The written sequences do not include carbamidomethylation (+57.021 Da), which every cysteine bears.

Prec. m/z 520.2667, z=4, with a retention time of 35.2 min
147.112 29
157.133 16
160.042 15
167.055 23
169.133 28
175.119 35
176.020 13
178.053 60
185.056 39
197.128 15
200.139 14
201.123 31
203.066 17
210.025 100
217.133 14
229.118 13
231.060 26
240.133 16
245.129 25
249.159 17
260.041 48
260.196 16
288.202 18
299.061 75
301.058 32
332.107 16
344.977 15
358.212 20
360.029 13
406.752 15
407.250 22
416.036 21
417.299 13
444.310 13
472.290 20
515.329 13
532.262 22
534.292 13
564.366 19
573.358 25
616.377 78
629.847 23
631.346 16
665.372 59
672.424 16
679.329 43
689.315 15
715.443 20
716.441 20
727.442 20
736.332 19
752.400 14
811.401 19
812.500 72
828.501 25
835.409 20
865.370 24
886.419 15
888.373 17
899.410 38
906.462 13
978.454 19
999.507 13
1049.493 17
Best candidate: KVPFISEDIALECEGKDK, probable
Mods: only the fixed ones
Chemical formula: C91H148N22O31S
Calculated monoisotopic mass: 2077.0402 Da
Precursor error: -1.2 ppm
Share of listed intensity explained: 8%
Backbone bonds with an ion: 6 of 17
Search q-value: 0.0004
Protein: Photosystem I reaction center subunit N, chloroplastic (PSAN, P49107)
Position in protein: 143-160
Species: Arabidopsis thaliana
Order taken from the database: K1-F4, I5-I9, C13-D17
Fragment annotation:
- 147.112: y1
- 865.370: y7
- 472.290: b4
- 736.332: y6
- 978.454: y8
- 1049.493: y9

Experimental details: The sample under study is from Arabidopsis thaliana. Experimental condition: strain: Col-0; material: seedlings; time: 2 weeks old. Proteolysis was carried out with trypsin. Setup: Q Exactive, HCD.